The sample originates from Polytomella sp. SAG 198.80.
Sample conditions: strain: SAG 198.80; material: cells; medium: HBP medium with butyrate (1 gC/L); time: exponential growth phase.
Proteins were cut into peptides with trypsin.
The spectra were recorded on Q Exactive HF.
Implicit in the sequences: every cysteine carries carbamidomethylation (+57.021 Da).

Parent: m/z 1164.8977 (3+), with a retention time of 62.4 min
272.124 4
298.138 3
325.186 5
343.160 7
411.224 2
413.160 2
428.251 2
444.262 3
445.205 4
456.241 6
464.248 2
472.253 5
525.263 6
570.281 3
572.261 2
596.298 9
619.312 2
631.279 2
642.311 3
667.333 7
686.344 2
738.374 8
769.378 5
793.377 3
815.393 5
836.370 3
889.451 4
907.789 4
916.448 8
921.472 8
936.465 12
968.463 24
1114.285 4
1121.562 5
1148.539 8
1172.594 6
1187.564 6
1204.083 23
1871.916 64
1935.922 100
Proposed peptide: AAEALADPAEFPNLFPGFAEALEAEKEAEVM[Oxidation]AK
Confidence: 90%
Other candidates: none
Modifications: oxidation on M31
Elemental formula: C157H238N36O52S
Bond coverage: 10 of 32
Observed mass: 3491.671 Da
Residues whose order the peaks leave open: A1-E3, A6-D7, P8-F11, P12-F15, P16-E23, A24-E25, E27-E29, V30-K33
Peak identities: b3 = 272.124, internal PAE = 298.138, internal PNL = 325.186, b4 = 343.160, a5 = 428.251, internal PAEF = 445.205, b5 = 456.241, y4 = 464.248, internal FPNL = 472.253, b7 = 642.311, y7 = 793.377, y8 = 921.472, y18-64(2+) = 936.465, y18(2+) = 968.463, y10 = 1121.562, y22(2+) = 1204.083, y18 = 1935.922